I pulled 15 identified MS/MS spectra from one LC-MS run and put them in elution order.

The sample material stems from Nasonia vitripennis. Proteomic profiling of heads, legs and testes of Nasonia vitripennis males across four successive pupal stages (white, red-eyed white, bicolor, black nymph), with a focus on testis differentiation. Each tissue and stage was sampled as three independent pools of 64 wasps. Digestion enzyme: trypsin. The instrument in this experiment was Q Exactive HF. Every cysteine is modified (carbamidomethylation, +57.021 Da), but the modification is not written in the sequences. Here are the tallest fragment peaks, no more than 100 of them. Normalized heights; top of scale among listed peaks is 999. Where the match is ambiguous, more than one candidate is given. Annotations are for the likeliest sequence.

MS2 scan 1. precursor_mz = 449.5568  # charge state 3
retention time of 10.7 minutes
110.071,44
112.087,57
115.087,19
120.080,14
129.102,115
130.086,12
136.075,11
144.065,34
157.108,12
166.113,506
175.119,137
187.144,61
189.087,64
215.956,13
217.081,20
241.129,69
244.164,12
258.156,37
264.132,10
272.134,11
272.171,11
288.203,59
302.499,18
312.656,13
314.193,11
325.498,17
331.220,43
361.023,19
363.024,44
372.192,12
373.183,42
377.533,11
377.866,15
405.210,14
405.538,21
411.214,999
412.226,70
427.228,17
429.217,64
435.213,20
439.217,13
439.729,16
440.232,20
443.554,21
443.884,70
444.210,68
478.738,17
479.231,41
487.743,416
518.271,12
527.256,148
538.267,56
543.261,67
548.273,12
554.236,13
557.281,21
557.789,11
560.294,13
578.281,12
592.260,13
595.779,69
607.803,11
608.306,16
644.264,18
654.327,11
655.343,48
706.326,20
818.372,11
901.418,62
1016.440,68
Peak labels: y10^3+ (411.214), y2^2+ (166.113), y8^2+ (487.743), b5 (527.256), y1 (175.119), int. TRPG (412.226), p-17^3+ (443.884), b9 (1016.440), y4-17 (543.261), a2 (189.087), y3-17 (429.217), b8 (901.418), imm. R-17 (112.087), y2 (331.220), b3 (373.183), y8-17^2+ (479.231), int. TR (258.156), y9-17^2+ (557.281), p-18^3+ (443.554), y5-17 (706.326), b2 (217.081), int. PGPYND (644.264), y8^3+ (325.498), y8-18^2+ (478.738), y10-17^2+ 13C (608.306), y9^3+ 13C (377.866), b6^2+ (312.656), y4 (560.294), y7^2+ (439.217), y1-18 (157.108), y4-17^2+ (272.134), y9^3+ (377.533), y2-17 (314.193), y10-17^2+ (607.803), imm. Y (136.075), b5^2+ (264.132)
Call: DTRPGPYNDRR, very high, 99%

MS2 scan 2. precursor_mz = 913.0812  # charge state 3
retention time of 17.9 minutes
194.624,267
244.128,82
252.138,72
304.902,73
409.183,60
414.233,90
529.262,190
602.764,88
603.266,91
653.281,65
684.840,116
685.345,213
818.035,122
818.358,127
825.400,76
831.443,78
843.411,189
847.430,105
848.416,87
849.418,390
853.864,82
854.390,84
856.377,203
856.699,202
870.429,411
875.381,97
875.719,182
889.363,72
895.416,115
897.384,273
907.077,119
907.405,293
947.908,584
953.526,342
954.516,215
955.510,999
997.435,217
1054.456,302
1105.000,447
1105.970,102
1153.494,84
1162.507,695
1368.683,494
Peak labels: y22^2+ (1162.507), y18^2+ (947.908), y21^2+ (1105.000), y20^2+ (1054.456), p-17^3+ (907.405), y17^2+ (897.384), y3^2+ (194.624), y19^2+ (997.435), y24^3+ (856.377), b5 (529.262), b8 (843.411), y25^3+ 13C (875.719), y23^3+ (818.035), p-18^3+ (907.077), y25^3+ (875.381), y11^2+ 13C (603.266), b4 (414.233), y11^2+ (602.764), y22-18^2+ (1153.494), int. DK (244.128), y16^2+ (853.864), b8-18 (825.400), y8-17 (889.363), y4^2+ (252.138), y12^2+ (653.281)
Call: LGDKDTNVTSGQESTPNSSNSDDRGR, high, 90%

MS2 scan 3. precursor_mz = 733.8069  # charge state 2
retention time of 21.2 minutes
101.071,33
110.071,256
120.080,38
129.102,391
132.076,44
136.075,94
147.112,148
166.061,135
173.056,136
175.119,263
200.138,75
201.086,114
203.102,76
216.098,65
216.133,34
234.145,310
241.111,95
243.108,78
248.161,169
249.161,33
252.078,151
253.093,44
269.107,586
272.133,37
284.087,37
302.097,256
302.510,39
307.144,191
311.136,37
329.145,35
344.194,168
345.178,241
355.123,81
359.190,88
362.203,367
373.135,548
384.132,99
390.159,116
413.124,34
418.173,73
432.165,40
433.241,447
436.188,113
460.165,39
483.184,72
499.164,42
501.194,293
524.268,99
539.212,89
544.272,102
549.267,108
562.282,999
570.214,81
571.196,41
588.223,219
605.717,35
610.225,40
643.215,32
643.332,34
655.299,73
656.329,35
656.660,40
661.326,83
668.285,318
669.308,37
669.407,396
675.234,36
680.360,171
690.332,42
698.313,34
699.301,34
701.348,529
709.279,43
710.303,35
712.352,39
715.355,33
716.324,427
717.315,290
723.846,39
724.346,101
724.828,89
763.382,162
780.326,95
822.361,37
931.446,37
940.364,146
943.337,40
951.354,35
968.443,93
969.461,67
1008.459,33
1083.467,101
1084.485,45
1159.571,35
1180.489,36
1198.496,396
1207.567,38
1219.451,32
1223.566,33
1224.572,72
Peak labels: b2 (269.107), y10 (1198.496), y1-18 (129.102), y11^2+ (668.285), imm. H (110.071), y2 (248.161), y1 (147.112), y9 (1083.467), y4 (524.268), b3 (384.132), a2 (241.111), imm. Y (136.075), y8 (968.443), y3-18 (359.190), y5 (661.326), b4 (499.164), b8 (943.337), b10^2+ (610.225), imm. F (120.080), y10-18 (1180.489), y5-18 (643.332), b6 (643.215), b10 (1219.451)
Call: MHDDGSYHFETK, very high, 99%

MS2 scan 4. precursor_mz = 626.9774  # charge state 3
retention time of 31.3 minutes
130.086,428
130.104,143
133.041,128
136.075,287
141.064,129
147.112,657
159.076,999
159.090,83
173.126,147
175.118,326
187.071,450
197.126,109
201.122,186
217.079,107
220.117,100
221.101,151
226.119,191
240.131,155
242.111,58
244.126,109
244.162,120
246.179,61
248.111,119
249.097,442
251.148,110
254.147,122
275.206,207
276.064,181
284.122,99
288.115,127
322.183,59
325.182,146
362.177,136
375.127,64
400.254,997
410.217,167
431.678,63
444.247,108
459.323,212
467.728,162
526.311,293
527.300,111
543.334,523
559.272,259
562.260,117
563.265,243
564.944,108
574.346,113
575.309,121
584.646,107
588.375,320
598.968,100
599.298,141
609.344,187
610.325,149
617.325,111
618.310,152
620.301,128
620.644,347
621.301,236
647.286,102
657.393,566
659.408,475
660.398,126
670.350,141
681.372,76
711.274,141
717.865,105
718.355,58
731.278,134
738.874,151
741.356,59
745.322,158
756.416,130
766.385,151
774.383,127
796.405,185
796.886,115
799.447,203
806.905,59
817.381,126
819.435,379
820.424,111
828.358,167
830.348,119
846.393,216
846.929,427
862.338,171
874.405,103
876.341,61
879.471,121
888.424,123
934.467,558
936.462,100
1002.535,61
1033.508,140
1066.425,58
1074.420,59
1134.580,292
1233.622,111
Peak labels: a2 (159.076), y1 (147.112), y8 (934.467), y6 (659.408), b2 (187.071), y1-17 (130.086), y15^2+ (846.929), y7 (819.435), y5 (588.375), y10 (1134.580), y10-17^2+ (559.272), p-17^3+ (621.301), b8 (846.393), y4 (459.323), y2 (275.206), y14^2+ (796.405), y7^2+ (410.217), b8-18 (828.358), y8^2+ (467.728), b7 (745.322), imm. C(cam) (133.041), b3 (288.115), y11^2+ (617.325), int. DKVT (444.247), y12^2+ (681.372)
Call: DATDDKVTVDCAEAIKK, very high, 99%

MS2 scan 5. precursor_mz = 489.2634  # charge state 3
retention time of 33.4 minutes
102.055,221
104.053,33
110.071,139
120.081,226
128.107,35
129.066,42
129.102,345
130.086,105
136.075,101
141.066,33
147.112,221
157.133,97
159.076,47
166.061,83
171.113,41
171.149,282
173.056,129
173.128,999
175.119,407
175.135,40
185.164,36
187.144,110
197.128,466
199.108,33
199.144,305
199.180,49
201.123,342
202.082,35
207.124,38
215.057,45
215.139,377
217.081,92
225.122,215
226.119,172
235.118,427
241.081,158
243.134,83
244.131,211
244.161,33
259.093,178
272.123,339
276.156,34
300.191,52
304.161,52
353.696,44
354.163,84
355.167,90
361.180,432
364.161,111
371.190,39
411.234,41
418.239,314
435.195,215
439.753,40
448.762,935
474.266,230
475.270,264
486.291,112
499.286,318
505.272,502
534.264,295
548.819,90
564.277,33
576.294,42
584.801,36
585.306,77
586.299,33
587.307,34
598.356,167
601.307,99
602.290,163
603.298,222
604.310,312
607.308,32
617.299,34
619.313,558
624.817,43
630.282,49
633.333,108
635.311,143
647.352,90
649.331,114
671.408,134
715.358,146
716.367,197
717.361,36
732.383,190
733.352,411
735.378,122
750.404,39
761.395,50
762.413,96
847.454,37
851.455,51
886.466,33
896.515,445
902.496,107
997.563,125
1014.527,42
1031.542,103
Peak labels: a2 (173.128), y6 (619.313), y5 (505.272), y1 (175.119), b2 (201.123), y4 (418.239), int. PHEAV (534.264), imm. E (102.055), int. PHEA (435.195), y5-18^2+ (244.131), b7-18 (716.367), y6-17 (602.290), b6 (635.311), imm. H (110.071), int. PHE (364.161), y12^2+ (633.333), y9 (902.496), y10 (1031.542), y6-18 (601.307), int. PHEAVL (647.352), y12-17^2+ (624.817), y10-17 (1014.527), y11-17^2+ (576.294), b8 (847.454), y11^2+ (584.801), b6-18 (617.299), b5 (564.277)
Call: SIPHEAVLNSGSVR, very high, 99%
Another precursor seems to contribute: DGVVVTPQGKPLEK (3+, m/z 489.61): y1 (147.112), b2 (173.056), b3 (272.123), y2 (276.156), b4 (371.190), y4 (486.291), y6 (671.408), y8 (896.515), y9 (997.563)

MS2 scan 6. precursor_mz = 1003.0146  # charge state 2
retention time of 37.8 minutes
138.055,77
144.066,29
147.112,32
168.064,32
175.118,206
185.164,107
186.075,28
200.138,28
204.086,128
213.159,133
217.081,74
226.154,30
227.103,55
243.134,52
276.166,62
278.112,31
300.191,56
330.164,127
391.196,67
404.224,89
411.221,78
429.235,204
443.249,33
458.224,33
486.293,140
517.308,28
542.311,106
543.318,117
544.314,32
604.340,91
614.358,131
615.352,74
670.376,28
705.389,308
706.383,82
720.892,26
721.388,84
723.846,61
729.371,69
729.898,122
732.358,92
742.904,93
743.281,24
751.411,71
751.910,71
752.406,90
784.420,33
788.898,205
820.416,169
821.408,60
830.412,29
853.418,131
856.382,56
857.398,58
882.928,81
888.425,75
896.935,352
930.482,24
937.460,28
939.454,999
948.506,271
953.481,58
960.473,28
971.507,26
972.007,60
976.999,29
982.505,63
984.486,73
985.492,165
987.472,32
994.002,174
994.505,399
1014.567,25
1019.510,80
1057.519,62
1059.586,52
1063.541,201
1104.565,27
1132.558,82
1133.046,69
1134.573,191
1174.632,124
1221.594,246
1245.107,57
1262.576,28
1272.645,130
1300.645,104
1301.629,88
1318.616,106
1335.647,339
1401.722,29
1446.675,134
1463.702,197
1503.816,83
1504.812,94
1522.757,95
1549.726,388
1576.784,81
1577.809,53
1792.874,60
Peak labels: p-17^2+ (994.505), y16^2+ (896.935), y12 (1335.647), y6 (705.389), y8 (948.506), y11 (1221.594), y1 (175.118), y14^2+ (788.898), b4 (429.235), y9 (1063.541), y13 (1463.702), y10 (1134.573), p-18^2+ (994.002), y7 (820.416), y13-17 (1446.675), b2 (213.159), y15^2+ (853.418), a12 (1272.645), int. ISE (330.164), a2 (185.164), y12-17 (1318.616), b5 (542.311), b12 (1300.645), y13^2+ (732.358), y5 (604.340), y3 (404.224), y14 (1576.784), b4-18 (411.221), y16-17^2+ (888.425), int. SE (217.081), y2 (276.166), b10 (1057.519), y13-17^2+ (723.846), y16 (1792.874), y17^2+ (953.481), b3 (300.191), int. EL (243.134), int. SELQ (458.224), b7 (784.420), int. ISEL (443.249), y4 (517.308), b6 (670.376)
Call: VISELQNSADKDTSLQTR, very high, 99%

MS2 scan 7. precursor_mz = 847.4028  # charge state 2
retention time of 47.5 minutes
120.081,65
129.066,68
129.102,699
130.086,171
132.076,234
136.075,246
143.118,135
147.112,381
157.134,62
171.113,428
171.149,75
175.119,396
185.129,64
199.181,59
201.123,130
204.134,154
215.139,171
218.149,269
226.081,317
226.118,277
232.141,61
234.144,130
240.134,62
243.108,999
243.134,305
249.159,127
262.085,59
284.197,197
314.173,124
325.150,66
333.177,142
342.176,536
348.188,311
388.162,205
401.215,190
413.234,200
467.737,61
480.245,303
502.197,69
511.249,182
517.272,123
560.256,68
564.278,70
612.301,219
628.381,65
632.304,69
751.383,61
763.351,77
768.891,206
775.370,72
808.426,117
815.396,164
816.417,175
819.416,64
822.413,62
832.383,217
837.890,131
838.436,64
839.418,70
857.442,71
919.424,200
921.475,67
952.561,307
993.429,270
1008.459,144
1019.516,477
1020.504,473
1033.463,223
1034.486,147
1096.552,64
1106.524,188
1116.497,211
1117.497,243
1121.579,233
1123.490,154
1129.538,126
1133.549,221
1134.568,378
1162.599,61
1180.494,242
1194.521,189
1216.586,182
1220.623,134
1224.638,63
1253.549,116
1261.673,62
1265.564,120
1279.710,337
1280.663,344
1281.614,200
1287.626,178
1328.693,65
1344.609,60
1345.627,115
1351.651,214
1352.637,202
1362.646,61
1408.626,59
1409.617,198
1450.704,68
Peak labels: b2 (243.108), y1-18 (129.102), b3 (342.176), y9 (1019.516), y1 (147.112), b2-17 (226.081), y4 (480.245), y2 (218.149), y10 (1133.549), y12 (1351.651), y12-64 (1287.626), y1-17 (130.086), y3 (333.177), p-18^2+ (837.890), y2-17 (201.123), y7 (808.426), b5 (560.256), y13 (1450.704), b3-17 (325.150), imm. F (120.081)
Call: NQVAM[+15.9949]NPNNTIFDAK as its M+1 isotope, high, 90%
Another precursor seems to contribute: VAIEVM[+15.9949]NSGYTYGSGK (2+, m/z 846.40): b2 (171.113), y2 (204.134), b3 (284.197), y4 (348.188), y5 (511.249), y6 (612.301), y8 (832.383), y10 (1033.463), y11 (1180.494), b12 (1344.609)

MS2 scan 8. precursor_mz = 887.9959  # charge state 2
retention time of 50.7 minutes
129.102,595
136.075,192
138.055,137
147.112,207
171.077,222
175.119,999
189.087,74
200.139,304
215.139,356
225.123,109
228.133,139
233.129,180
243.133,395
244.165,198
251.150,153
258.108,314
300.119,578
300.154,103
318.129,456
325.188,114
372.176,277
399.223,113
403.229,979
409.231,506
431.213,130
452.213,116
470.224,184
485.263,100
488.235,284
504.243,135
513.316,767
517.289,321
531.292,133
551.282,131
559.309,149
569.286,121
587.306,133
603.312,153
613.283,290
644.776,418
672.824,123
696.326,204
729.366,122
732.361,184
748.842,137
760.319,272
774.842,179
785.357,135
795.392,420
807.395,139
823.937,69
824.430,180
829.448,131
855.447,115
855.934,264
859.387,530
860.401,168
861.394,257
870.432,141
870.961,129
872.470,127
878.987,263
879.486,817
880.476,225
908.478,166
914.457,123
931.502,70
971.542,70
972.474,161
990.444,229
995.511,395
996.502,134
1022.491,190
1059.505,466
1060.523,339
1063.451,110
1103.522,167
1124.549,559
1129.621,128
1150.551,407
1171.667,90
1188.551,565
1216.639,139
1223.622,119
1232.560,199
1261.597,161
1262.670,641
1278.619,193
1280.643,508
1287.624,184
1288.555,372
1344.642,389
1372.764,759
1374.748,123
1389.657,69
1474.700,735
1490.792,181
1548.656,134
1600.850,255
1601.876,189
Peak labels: y1 (175.119), y3 (403.229), p-17^2+ (879.486), b4 (513.316), b11 (1372.764), y10 (1262.670), p-18^2+ (878.987), b13 (1600.850), imm. Y (136.075), y12 (1490.792), y7 (872.470), y7-17 (855.447), y8 (971.542), y13^2+ (823.937)
Call: KRLDYQVQILDVER, very high, 99%
Another precursor seems to contribute: ADALQQGASQFEQQAGK (2+, m/z 888.93): y1 (147.112), b3 (258.108), y5 (531.292), y7 (807.395), y9 (1022.491), y11 (1150.551)

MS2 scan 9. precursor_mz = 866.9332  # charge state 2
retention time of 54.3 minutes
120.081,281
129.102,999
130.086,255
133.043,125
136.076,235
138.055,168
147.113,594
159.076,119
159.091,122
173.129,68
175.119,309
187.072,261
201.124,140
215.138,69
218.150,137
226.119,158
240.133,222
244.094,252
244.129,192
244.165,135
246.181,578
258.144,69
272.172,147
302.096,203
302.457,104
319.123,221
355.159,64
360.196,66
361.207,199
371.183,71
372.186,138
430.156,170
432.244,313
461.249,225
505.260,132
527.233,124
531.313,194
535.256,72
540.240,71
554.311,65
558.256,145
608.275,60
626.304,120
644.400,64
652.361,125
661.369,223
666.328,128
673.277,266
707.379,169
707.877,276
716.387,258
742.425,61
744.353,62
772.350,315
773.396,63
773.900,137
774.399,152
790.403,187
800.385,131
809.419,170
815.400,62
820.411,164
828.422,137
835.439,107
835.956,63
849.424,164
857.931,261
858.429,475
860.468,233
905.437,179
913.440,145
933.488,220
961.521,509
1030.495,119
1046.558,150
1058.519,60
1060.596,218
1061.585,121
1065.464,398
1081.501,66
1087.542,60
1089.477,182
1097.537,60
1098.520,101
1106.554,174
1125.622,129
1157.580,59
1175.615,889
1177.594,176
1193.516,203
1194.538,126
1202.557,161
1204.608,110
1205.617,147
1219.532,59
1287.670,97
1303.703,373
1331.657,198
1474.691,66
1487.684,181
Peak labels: y1-18 (129.102), y11 (1175.615), y1 (147.113), y2 (246.181), y9 (961.521), p-17^2+ (858.429), y12 (1303.703), b7 (772.350), y4 (432.244), y13-17^2+ (707.877), b6 (673.277), b2 (187.072), p-18^2+ (857.931), y13^2+ (716.387), y1-17 (130.086), int. DQ (244.094), y8 (860.468), y10 (1060.596), b3 (302.096), y3 (361.207), y5 (531.313), int. KD (244.129), b10 (1089.477), b14 (1487.684), b4 (430.156), y15^2+ (809.419), y13-18^2+ (707.379), b11 (1202.557), y14^2+ 13C (774.399), b5 (558.256), int. VT (201.124), int. DQK (372.186), y14^2+ (773.900), y12^2+ (652.361), a2 (159.076), b5-18 (540.240), int. VT-28 (173.129), y6 (644.400), b14^2+ (744.353)
Call: DADQKDVTSEIVADVK, very high, 99%

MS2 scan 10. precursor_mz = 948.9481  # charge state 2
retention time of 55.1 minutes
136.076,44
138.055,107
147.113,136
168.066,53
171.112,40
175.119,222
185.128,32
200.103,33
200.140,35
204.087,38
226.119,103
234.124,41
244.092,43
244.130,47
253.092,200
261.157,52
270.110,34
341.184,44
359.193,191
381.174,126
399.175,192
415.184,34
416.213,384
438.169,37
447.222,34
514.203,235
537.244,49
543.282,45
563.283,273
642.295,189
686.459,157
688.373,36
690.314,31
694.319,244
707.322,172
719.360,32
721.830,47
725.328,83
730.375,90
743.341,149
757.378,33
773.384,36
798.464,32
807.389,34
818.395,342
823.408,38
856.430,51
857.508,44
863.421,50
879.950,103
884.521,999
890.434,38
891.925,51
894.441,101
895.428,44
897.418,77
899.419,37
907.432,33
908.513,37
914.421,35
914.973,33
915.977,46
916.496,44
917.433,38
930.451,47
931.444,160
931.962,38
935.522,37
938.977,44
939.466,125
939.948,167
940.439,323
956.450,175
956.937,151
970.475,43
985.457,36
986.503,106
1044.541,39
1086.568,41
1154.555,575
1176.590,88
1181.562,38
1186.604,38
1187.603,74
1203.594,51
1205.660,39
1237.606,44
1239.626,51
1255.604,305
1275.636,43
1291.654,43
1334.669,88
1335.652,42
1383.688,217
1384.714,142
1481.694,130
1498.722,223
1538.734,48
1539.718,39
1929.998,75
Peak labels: y10 (1154.555), y4 (416.213), b14^2+ (818.395), p-17^2+ (940.439), y11 (1255.604), y5 (563.283), y6 (694.319), b4 (514.203), y13 (1498.722), y12 (1383.688), int. HD (253.092), b3 (399.175), y3 (359.193), b5 (642.295), p-18^2+ (939.948), b6 (743.341), y1 (147.113), b12 (1481.694), b3-18 (381.174), y8 (894.441), b6-18 (725.328), y15^2+ (891.925), b10 (1203.594), b9-17^2+ (537.244), b13 (1538.734), y2-18 (244.130), imm. Y (136.076), y11-18 (1237.606), y3-18 (341.184), a2 (234.124), b8-18 (985.457), int. GPD (270.110)
Call: NFHDKTPYSIMFGPDK, very high, 99%

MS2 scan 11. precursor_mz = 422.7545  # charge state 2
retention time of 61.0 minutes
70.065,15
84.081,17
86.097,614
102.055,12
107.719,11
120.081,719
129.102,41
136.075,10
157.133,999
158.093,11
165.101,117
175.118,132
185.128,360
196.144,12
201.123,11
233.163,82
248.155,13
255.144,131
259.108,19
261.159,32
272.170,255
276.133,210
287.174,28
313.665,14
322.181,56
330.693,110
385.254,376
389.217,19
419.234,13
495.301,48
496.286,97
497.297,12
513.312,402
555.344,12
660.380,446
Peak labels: a2 (157.133), imm. F (120.081), imm. L/I (86.097), y5 (660.380), y4 (513.312), y3 (385.254), b2 (185.128), y2 (272.170), int. FQ (276.133), y1 (175.118), y2-17 (255.144), y5^2+ (330.693), y4-17 (496.286), int. LF-28 (233.163), y5-17^2+ (322.181), y4-18 (495.301), int. LF (261.159), int. LFQ (389.217), imm. P (70.065), y1-17 (158.093)
Call: ALFQIPR, very high, 99%

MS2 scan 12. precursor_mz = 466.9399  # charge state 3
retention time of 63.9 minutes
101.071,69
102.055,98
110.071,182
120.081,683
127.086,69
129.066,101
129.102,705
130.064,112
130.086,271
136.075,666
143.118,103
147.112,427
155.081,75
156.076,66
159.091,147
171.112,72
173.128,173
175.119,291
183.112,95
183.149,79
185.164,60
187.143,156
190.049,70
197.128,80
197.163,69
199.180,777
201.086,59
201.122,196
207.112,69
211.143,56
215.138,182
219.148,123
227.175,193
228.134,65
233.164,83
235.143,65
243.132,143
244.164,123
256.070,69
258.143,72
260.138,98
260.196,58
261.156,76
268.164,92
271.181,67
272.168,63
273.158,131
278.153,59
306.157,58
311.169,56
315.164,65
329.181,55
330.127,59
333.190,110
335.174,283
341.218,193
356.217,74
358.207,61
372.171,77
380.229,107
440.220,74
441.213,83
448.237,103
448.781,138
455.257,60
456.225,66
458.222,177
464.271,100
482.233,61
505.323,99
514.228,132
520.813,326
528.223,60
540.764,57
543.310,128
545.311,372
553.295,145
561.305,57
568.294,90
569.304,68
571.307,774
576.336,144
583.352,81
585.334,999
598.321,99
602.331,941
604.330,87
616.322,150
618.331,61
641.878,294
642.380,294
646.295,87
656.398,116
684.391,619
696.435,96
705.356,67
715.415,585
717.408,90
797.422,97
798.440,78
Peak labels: y6 (602.331), b5 (571.307), y1-18 (129.102), b6 (684.391), y7 (715.415), y1 (147.112), y5 (545.311), y3 (335.174), y1-17 (130.086), b4 (458.222), b5-18 (553.295), y5^2+ (273.158), a5 (543.310), a6 (656.398), imm. E (102.055), b2-17 (183.112), int. LGP (268.164), int. EIL (356.217), y7^2+ (358.207), b12-17^2+ (618.331), y2 (278.153), int. AEE (330.127), b3-18 (311.169), b3 (329.181)
Call: KAEEILLGPLGMK, very high, 99%

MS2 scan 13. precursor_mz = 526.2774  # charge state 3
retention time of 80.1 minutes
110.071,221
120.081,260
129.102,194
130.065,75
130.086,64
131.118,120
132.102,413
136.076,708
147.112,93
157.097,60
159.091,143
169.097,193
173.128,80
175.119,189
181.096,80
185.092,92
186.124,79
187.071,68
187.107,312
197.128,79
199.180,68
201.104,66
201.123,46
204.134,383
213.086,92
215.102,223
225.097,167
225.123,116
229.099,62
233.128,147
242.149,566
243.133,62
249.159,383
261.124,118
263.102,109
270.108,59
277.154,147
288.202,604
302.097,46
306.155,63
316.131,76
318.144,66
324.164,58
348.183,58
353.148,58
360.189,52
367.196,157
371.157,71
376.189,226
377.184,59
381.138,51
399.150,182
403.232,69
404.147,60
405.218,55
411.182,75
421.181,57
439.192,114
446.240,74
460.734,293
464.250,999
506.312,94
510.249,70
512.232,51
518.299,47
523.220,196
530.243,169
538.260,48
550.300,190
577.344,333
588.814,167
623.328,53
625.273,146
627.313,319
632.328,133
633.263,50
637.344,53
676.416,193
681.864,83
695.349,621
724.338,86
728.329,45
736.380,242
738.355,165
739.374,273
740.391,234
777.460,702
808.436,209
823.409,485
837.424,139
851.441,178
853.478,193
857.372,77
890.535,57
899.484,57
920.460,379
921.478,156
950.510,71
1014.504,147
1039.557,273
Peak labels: y4 (464.250), imm. Y (136.076), y2 (204.134), y5 (627.313), a2 (187.107), y8 (1039.557), y12^2+ (739.374), y6 (740.391), b2 (215.102), imm. H (110.071), y1-18 (129.102), y7 (853.478), y9^2+ (588.814), y3 (367.196), imm. W (159.091), b7 (837.424), y10^2+ (632.328), int. DVSH (439.192), y1 (147.112), b6 (724.338), y11^2+ (681.864), y2-18 (186.124), y4-18 (446.240), b8 (950.510), int. PYG (318.144), y1-17 (130.086), int. VSH-18 (306.155), int. VSH (324.164), y10-18^2+ (623.328), b5 (538.260)
Call: VDVSHWLLYPYGK, very high, 99%
Another precursor seems to contribute: MPSWFDLR (2+, m/z 526.26): y1 (175.119), b2 (229.099), y2 (288.202), b3 (316.131), y3 (403.232), y4 (550.300), y5 (736.380), y6 (823.409), y7 (920.460)

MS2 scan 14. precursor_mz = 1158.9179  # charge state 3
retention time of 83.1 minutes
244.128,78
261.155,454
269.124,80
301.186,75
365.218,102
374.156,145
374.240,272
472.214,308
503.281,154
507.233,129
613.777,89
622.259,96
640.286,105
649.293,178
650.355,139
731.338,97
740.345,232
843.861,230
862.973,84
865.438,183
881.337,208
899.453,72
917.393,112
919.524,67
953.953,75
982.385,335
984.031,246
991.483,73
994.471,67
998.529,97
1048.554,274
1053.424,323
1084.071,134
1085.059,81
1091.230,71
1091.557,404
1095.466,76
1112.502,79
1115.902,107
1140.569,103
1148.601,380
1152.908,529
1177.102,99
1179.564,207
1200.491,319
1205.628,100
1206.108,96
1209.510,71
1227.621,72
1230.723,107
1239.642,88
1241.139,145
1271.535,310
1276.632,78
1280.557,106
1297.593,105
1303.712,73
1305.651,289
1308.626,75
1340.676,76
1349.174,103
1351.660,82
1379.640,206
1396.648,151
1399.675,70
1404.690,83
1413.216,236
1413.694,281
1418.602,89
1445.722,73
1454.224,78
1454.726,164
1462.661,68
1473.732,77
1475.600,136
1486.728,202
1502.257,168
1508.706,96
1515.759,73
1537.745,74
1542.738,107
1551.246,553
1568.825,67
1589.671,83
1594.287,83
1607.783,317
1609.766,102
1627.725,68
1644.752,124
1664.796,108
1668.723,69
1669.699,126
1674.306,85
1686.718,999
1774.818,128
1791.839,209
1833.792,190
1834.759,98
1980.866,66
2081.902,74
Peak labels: b28^2+ (1551.246), p-18^3+ (1152.908), y2 (261.155), b20^2+ (1148.601), b29^2+ (1607.783), b4 (472.214), b24^2+ (1305.651), b18^2+ (1048.554), y3 (374.240), b17^2+ (984.031), b26^2+ (1413.216), y11 (1179.564), y13 (1379.640), b27^2+ (1486.728), y7 (865.438), y27^2+ (1502.257), y4 (503.281), b23^2+ (1241.139), y5 (650.355), b19^2+ (1084.071), b30^2+ (1664.796), b28-17^2+ (1542.738), y30^3+ (1115.902), b25^2+ (1349.174), b22^2+ (1205.628), b21^2+ (1177.102), b9 (998.529), y14 (1508.706), b15^2+ (862.973), b26-17^2+ (1404.690), b2-17 (269.124), y2-17 (244.128), b25-17^2+ (1340.676), y17^2+ (953.953), y12 (1308.626), y26^2+ (1445.722), b8 (899.453), b16^2+ (919.524), b14 (1568.825), y8 (994.471)
Call: ERADLSVQVIQLSERLEEAEGGAESQFEINK, very high, 99%
Another precursor seems to contribute: QTFPGHESDINAVTFFPNGFAFATGSDDATCR (3+, m/z 1159.85): y4 (507.233), y5 (622.259), y8 (881.337), y9 (982.385), y10 (1053.424), b10 (1112.502), y11 (1200.491), y12 (1271.535), b13 (1396.648), y13 (1418.602), y15 (1589.671), y16 (1686.718), b16 (1791.839), y17 (1833.792), y19 (2081.902)

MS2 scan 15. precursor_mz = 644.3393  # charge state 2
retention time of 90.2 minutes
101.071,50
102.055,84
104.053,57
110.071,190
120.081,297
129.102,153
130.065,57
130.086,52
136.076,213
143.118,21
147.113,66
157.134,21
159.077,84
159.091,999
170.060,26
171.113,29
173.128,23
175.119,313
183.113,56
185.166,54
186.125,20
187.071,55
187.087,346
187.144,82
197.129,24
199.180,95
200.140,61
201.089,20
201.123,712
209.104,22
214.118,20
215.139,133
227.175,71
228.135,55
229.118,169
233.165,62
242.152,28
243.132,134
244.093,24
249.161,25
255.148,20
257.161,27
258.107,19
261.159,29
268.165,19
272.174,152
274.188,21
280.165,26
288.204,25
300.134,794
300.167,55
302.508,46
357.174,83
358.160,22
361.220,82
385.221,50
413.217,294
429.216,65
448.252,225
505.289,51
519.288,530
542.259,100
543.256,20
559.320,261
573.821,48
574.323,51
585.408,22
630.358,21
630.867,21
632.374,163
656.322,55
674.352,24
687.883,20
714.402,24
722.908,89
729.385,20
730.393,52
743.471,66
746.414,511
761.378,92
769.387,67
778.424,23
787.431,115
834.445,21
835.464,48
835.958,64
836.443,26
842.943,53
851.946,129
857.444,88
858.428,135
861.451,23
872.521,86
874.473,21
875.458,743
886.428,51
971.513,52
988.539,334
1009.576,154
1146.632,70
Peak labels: imm. W (159.091), b2 (300.134), y8 (875.458), y5 (519.288), y7 (746.414), y9 (988.539), y1 (175.119), b3 (413.217), y4 (448.252), y6 (632.374), y8-17 (858.428), int. LE (243.132), int. LE-28 (215.139), b4 (542.259), y8-18 (857.444), imm. E (102.055), int. AS (159.077), int. LEN (357.174), y3 (361.220), b6 (769.387), int. WLE (429.216), int. NI-28 (200.140), int. NI (228.135), y9-17 (971.513), a3 (385.221), y2-17 (257.161), int. EN (244.093), y2 (274.188), int. WLEN (543.256), y7-17 (729.385)
Call: [+42.0106]-AWLENIASSVR, very high, 99%
Another precursor seems to contribute: DLEEANIHHESALAILR (3+, m/z 644.34): b2 (229.118), y2 (288.204), b3 (358.160), y5 (585.408), y8 (872.521), y9 (1009.576), y10 (1146.632)